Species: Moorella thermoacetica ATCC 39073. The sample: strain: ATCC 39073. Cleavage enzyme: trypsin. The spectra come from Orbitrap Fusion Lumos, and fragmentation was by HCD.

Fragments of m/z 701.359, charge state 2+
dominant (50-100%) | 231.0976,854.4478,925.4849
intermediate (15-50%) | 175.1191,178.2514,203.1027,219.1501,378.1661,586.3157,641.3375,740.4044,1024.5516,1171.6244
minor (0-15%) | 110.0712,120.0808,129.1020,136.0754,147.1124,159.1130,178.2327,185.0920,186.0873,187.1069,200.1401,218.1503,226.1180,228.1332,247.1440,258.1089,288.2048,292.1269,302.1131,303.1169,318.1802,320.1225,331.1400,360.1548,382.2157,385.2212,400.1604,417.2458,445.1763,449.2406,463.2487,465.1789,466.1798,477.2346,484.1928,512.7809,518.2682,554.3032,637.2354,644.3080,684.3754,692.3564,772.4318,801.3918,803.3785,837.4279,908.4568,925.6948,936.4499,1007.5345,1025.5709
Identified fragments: y1 +R at 175.1191 | y2 +L at 288.2048 | y3 +E at 417.2458 | y4 +H at 554.3032 | y5 +S at 641.3375 | y6 +V at 740.4044 | y7 +N at 854.4478 | y8 +A at 925.4849 | y8++ at 463.2487 | y9 +V at 1024.5516 | y9++ at 512.7809 | y10 +F at 1171.6244 | y10++ at 586.3157 | b2 +TE at 231.0976 | b3 +F at 378.1661 | b4 +V at 477.2346 | y7-NH3 at 837.4279 | y8-NH3 at 908.4568 | y9-NH3 at 1007.5345 | b3-H2O at 360.1548 | b6-H2O at 644.3080 | a2 at 203.1027 | a4 at 449.2406 | parent-H2O++ at 692.3564 | VS-CO internal at 159.1130 | AN internal at 186.0873 | VS internal at 187.1069 | FV-CO internal at 219.1501 | FV internal at 247.1440 | FVA internal at 318.1802 | immonium H at 110.0712 | immonium F at 120.0808
Best match: TEFVANVSHELR
Posterior probability: 99%
Calculated monoisotopic mass: 1400.7048 Da
Matched intensity: 79%
Bond coverage: 10 of 11
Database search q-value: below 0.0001
Neutral mass: 1400.703 Da
Order not fixed by the main ion series: T1-E2